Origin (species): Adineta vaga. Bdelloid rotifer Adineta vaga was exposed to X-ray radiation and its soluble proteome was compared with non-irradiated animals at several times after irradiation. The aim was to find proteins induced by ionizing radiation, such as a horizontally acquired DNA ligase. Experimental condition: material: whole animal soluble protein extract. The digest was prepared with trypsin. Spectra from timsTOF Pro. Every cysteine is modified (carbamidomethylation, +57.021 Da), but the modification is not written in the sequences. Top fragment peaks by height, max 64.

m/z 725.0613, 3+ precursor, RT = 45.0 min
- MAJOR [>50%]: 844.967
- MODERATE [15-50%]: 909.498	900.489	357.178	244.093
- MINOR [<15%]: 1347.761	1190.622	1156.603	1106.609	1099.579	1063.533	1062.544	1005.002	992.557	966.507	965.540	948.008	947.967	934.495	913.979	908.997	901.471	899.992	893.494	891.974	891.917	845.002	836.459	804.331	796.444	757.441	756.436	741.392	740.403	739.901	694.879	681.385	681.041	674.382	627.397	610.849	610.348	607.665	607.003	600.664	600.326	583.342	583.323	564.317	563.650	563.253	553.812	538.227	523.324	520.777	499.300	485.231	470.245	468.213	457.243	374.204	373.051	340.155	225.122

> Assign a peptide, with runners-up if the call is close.
  DQIQPIMQLNVHEKPVQR (high, 99%)

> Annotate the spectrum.
499.300: y4; 627.397: y5; 756.436: y6; 893.494: y7; 992.557: y8; 1106.609: y9; 553.812: y9++; 610.348: y10++; 1347.761: y11; 674.382: y11++; 739.901: y12++; 796.444: y13++; 844.967: y14++; 908.997: y15++; 965.540: y16++; 244.093: b2; 357.178: b3; 485.231: b4; 836.459: y14-NH3++; 899.992: y15-H2O++; 900.489: y15-NH3++; 340.155: b3-NH3; 468.213: b4-NH3; 457.243: a4; 470.245: int(QPIM); 610.849: y10++ iso1; 740.403: y12++ iso1; 909.498: y15++ iso1

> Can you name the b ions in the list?
b2, b3 and b4.

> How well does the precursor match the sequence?
The calculated m/z equals 725.0564; accordingly, the error equals +6.8 ppm.